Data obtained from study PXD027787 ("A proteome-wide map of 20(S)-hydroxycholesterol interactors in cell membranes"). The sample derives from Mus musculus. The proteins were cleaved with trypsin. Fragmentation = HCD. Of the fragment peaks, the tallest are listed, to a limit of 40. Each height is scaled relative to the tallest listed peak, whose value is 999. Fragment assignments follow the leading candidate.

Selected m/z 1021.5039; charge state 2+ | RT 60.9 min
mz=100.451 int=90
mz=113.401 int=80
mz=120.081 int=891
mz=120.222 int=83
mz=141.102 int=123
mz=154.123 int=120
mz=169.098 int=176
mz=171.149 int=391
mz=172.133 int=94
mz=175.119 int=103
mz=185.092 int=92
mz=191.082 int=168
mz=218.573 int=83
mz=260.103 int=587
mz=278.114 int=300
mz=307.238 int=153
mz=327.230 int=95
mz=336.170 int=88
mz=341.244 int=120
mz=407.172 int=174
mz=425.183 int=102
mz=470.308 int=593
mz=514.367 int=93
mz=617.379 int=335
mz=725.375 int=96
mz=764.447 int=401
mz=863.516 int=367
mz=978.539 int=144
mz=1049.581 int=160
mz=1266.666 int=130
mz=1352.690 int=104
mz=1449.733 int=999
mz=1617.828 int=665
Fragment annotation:
120.081: imm(F)
141.102: int PA-CO
169.098: int PA
175.119: y1
185.092: int PS
191.082: b1
260.103: b2-H2O
278.114: b2
407.172: b3-H2O
425.183: b3
470.308: y4
617.379: y5
725.375: y13²⁺
764.447: y6
863.516: y7
978.539: y8
1049.581: y9
1352.690: y12
1449.733: y13
1617.828: y15
Hits:
1. [Carbamyl]-FSFPAPSSEADVFFPVVR: 90%
Modified residues: carbamylation on the N-terminus
Elemental formula: C97H136N22O27
Calculated mass: 2040.9945 Da
Explained intensity: 80%
Backbone bonds with an ion: 12 of 17
From protein: AHNAK nucleoprotein 2 (Ahnak2, A0A7N9VR94)
Protein positions: 3125-3142
Order not fixed by the main ion series: P4-A5, S7-E9, P15-V17